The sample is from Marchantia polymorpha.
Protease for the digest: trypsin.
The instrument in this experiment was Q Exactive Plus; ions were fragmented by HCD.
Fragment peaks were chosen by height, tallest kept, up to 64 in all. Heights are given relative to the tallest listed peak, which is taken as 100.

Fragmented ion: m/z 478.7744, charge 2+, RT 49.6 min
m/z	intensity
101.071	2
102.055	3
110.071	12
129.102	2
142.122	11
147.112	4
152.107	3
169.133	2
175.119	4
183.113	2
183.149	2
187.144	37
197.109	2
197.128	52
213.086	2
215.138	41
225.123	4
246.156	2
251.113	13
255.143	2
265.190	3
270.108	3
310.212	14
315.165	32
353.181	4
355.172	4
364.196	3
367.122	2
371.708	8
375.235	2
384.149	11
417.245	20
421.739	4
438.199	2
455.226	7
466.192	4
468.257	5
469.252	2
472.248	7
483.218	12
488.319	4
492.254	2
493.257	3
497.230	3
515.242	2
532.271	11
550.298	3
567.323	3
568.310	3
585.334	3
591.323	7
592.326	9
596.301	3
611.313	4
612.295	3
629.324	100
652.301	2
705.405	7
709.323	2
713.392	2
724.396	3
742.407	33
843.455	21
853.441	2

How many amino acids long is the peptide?
9 residues in total.

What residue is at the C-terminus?
K, that is, lysine.

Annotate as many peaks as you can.
ion	m/z
y1 +K	147.112
y4 +GNV	417.245
y5 +D	532.271
y6 +P	629.324
y6++	315.165
y7 +L	742.407
y7++	371.708
y8 +T	843.455
b2 +IT	215.138
y1-H2O	129.102
y5-NH3	515.242
y6-H2O	611.313
y6-NH3	612.295
y7-H2O	724.396
b2-H2O	197.128
b3-H2O	310.212
a2	187.144
internal PD	213.086
internal PDG	270.108
internal PDGN	384.149
internal PDGNV	483.218

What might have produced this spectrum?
{"ITLPDGNVK": "almost certain, 99%"}

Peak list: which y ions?
y1, y4, y5, y6, y7 and y8.